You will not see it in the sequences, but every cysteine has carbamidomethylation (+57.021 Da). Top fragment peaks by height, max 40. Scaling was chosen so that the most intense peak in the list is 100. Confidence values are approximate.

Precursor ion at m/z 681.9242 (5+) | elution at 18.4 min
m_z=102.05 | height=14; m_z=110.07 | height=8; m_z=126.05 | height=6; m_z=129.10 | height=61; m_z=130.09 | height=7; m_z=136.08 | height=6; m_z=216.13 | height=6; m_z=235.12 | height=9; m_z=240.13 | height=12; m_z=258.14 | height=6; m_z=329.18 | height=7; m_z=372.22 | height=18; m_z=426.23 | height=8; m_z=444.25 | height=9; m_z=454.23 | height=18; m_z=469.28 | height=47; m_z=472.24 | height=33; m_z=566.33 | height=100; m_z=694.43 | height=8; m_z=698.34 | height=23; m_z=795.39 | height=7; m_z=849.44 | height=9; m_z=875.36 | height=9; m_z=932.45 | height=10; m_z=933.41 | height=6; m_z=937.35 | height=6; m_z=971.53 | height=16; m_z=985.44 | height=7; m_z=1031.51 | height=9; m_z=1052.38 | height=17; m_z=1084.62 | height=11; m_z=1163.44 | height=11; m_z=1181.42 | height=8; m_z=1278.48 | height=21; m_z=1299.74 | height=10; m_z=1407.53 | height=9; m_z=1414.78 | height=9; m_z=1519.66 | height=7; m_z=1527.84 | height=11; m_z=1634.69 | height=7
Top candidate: (+42.01)-TEKAPEPHVEEDDDDELDSKLNYKPPPQK (99%)
Chemical formula: C147H225N37O56; Monoisotopic mass: 3404.5896 Da; Mass error: -1.5 ppm; From protein: Rho GDP-dissociation inhibitor 2 (ARHGDIB, P52566); Residues: 2-30; Organism: Homo sapiens
Peak assignments: [(372.22, "y3"), (469.28, "y4"), (566.33, "y5"), (694.43, "y6"), (971.53, "y8"), (1084.62, "y9"), (1299.74, "y11"), (1414.78, "y12"), (1527.84, "y13"), (472.24, "b4"), (698.34, "b6"), (795.39, "b7"), (932.45, "b8"), (1031.51, "b9"), (1519.66, "b13"), (1634.69, "b14"), (875.36, "b15²⁺"), (129.10, "y1-H2O"), (258.14, "y2-NH3"), (454.23, "b4-H2O"), (444.25, "a4"), (216.13, "internal SK"), (235.12, "internal PH"), (329.18, "internal EKA"), (426.23, "internal EKAP"), (102.05, "Imm-E"), (110.07, "Imm-H"), (136.08, "Imm-Y")]

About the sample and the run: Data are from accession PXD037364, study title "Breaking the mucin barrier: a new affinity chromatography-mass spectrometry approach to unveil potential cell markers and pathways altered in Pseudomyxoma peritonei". Organisms in this study: Homo sapiens and Trypanosoma cruzi cruzi. Enzyme used for proteolysis: trypsin. Analysis was carried out on TripleTOF 6600.